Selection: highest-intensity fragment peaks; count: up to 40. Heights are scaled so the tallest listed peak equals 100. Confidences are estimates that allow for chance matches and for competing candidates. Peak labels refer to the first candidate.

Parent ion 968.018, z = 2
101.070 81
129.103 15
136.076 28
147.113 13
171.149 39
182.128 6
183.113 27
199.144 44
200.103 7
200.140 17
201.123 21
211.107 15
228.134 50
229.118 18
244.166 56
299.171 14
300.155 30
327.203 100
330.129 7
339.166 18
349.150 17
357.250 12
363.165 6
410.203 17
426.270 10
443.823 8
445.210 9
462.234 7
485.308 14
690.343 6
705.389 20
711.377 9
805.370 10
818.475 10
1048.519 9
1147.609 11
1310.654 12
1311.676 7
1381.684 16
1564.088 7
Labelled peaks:
* 101.070 = imm Q
* 129.103 = y1-H2O
* 136.076 = imm Y
* 147.113 = y1
* 171.149 = a2
* 199.144 = b2
* 200.103 = QA internal
* 200.140 = VQ-CO internal
* 201.123 = DI-CO internal
* 228.134 = VQ internal
* 229.118 = DI internal
* 244.166 = y2
* 299.171 = VQA internal
* 327.203 = b3
* 330.129 = VDD internal
* 349.150 = GYQ internal
* 357.250 = y3
* 363.165 = QAY internal
* 426.270 = b4
* 462.234 = VQAY internal
* 485.308 = y4
* 705.389 = y6
* 818.475 = y7
* 1048.519 = y9
* 1147.609 = y10
* 1310.654 = y11
* 1381.684 = y12
Call: VVQVQAYVDDIGYQLPK (prob. 99%)
Modifications: none
Chemical formula: C89H139N21O27
Intensity explained: 79%
Bond coverage: 13 of 16
From protein: ABC transporter, solute-binding protein (FUT82_03370, A0A0B7GUR3)
Location: 45-61
Residues the ladder does not order: G12-Y13

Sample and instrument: The sample: material: cell pellet. The peptides result from digestion with trypsin. The measurements were made on Q Exactive.